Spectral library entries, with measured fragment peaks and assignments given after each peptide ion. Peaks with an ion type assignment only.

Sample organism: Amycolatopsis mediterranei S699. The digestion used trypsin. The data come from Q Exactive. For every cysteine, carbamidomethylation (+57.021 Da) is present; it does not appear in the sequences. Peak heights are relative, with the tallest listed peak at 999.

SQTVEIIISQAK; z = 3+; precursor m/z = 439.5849
```text
101.071 ... 85 (imm(Q))
102.055 ... 52 (imm(E))
129.102 ... 132 (y_1-H2O)
130.085 ... 44 (y_1-NH3)
147.113 ... 81 (y_1)
200.139 ... 42 (y_2-H2O)
201.122 ... 83 (y_2-NH3)
216.097 ... 247 (b_2)
218.150 ... 208 (y_2)
299.134 ... 231 (b_3-H2O)
312.155 ... 47 (internal TVE-H2O)
317.145 ... 72 (b_3)
329.181 ... 184 (y_3-NH3)
330.165 ... 91 (internal TVE)
346.209 ... 46 (y_3)
398.201 ... 177 (b_4-H2O)
416.212 ... 64 (b_4)
433.239 ... 663 (y_4)
527.242 ... 172 (b_5-H2O)
528.318 ... 45 (y_5-H2O)
545.254 ... 152 (b_5)
546.324 ... 999 (y_5)
640.325 ... 78 (b_6-H2O)
659.407 ... 181 (y_6)
```
Posterior probability: 0.99

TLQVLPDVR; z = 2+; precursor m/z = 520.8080
```text
72.081 ... 185 (imm(V))
74.060 ... 37 (a_1)
84.045 ... 182 (imm(Q-NH3))
86.097 ... 653 (imm(L/I))
101.071 ... 499 (imm(Q))
175.118 ... 212 (y_1)
187.144 ... 999 (a_2)
200.139 ... 64 (internal QV-CO)
215.138 ... 242 (b_2)
228.134 ... 45 (internal QV)
242.149 ... 51 (internal LQ)
243.637 ... 133 (y_4++)
274.187 ... 983 (y_2)
343.197 ... 182 (b_3)
389.210 ... 34 (y_3)
404.736 ... 145 (y_7-H2O++)
469.238 ... 59 (y_4-NH3)
486.265 ... 470 (y_4)
599.351 ... 410 (y_5)
698.418 ... 505 (y_6)
809.440 ... 137 (y_7-NH3)
826.478 ... 554 (y_7)
```
Posterior probability: 0.99

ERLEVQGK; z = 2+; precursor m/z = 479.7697
```text
72.081 ... 308 (imm(V))
84.045 ... 393 (imm(E-H2O))
84.081 ... 844 (imm(K-NH3))
86.097 ... 190 (imm(L/I))
101.071 ... 356 (imm(Q))
129.102 ... 940 (y_1-H2O)
130.086 ... 557 (y_1-NH3)
147.113 ... 999 (y_1)
186.124 ... 165 (y_2-H2O)
204.134 ... 815 (y_2)
315.165 ... 193 (y_3-NH3)
415.248 ... 206 (y_7++)
528.277 ... 605 (b_4)
599.350 ... 145 (a_5)
627.347 ... 560 (b_5)
727.406 ... 149 (a_6)
755.404 ... 560 (b_6)
812.427 ... 240 (b_7)
```
Posterior probability: 0.99

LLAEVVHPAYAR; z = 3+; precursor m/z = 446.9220
```text
102.056 ... 27 (imm(E))
110.071 ... 365 (imm(H))
136.075 ... 35 (imm(Y))
157.134 ... 29 (internal LA-CO)
173.092 ... 58 (internal AE-CO)
175.119 ... 116 (y_1)
185.128 ... 29 (internal LA)
199.180 ... 615 (a_2)
201.086 ... 343 (internal AE)
227.175 ... 152 (b_2)
229.118 ... 43 (internal EV)
237.135 ... 61 (internal VH)
300.156 ... 219 (internal AEV)
314.167 ... 48 (internal LAE)
357.686 ... 240 (y_6++)
413.241 ... 42 (internal LAEV)
521.277 ... 52 (y_9++)
556.795 ... 169 (y_10++)
577.307 ... 999 (y_5)
714.366 ... 464 (y_6)
813.434 ... 170 (y_7)
```
Posterior probability: 0.99